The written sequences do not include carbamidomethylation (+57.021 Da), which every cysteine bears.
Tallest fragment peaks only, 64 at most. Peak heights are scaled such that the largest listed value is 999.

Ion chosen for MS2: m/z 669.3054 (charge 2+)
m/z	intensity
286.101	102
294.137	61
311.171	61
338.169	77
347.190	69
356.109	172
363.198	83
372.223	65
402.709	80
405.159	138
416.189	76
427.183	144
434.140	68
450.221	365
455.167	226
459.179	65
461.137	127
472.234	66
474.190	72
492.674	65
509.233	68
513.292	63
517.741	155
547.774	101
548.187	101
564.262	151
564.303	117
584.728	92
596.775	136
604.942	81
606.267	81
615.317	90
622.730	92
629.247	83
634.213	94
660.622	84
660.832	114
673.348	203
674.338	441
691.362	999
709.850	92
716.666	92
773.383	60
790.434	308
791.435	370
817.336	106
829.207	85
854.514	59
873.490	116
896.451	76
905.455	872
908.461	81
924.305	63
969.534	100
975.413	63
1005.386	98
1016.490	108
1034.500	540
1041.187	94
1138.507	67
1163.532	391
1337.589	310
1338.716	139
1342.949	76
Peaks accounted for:
286.10 → b3-18
450.22 → y4
509.23 → y9-17^2+
548.19 → b5
629.25 → b6-18
673.35 → y6-18
674.34 → y6-17
691.36 → y6
790.43 → y7
905.46 → y8
975.41 → b9
1016.49 → y9-18
1034.50 → y9
1163.53 → y10
Best hit: SSEEDVQLSESK
Certainty: 0.99
Mods: none
Molecular formula: C53H88N14O26
Calculated mass: 1336.5994 Da
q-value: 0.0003
Source protein: Thioredoxin domain-containing protein 2 (Txndc2, Q6P902)

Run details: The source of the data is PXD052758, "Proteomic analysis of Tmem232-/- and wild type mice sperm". In terms of species, the sample is from Mus musculus. Sample details: material: sperm from caudal epididymis; time: 8 weeks old; multiplexed genotypes: Tmem232 knockout and wild type. The proteins had been digested by trypsin. The mass spectrometer used for acquisition was timsTOF Pro. These are deconvoluted peaks, so an ion of higher charge, the precursor included, can appear at its 1+ m/z.